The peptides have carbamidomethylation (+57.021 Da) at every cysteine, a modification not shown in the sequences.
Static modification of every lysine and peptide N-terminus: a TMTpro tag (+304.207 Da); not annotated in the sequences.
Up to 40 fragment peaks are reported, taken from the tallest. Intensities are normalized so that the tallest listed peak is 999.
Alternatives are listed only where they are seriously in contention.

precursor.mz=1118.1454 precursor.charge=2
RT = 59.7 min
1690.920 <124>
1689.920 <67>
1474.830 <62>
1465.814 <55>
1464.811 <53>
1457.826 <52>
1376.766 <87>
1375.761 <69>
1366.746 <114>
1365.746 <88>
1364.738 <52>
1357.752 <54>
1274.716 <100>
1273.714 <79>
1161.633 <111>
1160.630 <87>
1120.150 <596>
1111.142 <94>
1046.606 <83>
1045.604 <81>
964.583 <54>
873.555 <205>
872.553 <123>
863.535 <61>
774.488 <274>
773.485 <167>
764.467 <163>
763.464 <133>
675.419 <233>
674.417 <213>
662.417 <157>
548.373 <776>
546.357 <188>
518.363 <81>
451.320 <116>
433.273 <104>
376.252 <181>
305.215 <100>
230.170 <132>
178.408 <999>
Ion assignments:
m/z 451.320: y1+ +K
m/z 548.373: y2+ +P
m/z 662.417: y3+ +N
m/z 763.464: y4+ +T
m/z 376.252: b1+ +A
m/z 433.273: b2+ +G
m/z 546.357: b3+ +I
m/z 674.417: b4+ +Q
m/z 773.485: b5+ +V
m/z 872.553: b6+ +V
m/z 518.363: a3+
m/z 305.215: cleaved tag
First choice: AGIQVVGDDLTVTNPK (firm)
PTMs: only the fixed ones
Calculated mass: 2234.2767 Da
Precursor mass error: -0.2 ppm
Matched intensity: 36%
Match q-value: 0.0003
Protein's organism: Homo sapiens
Measured neutral mass: 2234.276 Da
Stretches of unproven order: G7-V12

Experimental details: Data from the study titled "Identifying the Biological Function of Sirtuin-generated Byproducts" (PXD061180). Species: Homo sapiens. Recorded for this sample: strain: HCT116; material: cell lysate; extract: soluble fraction after 48-58 °C heat gradient; multiplexed treatments: water control, O-acetyl-ADP-ribose, ADP-ribose, nicotinamide, NAD, AMP (1 mM each). The peptides result from digestion with trypsin. The instrument in this experiment was Orbitrap Fusion Lumos; ions were fragmented by HCD.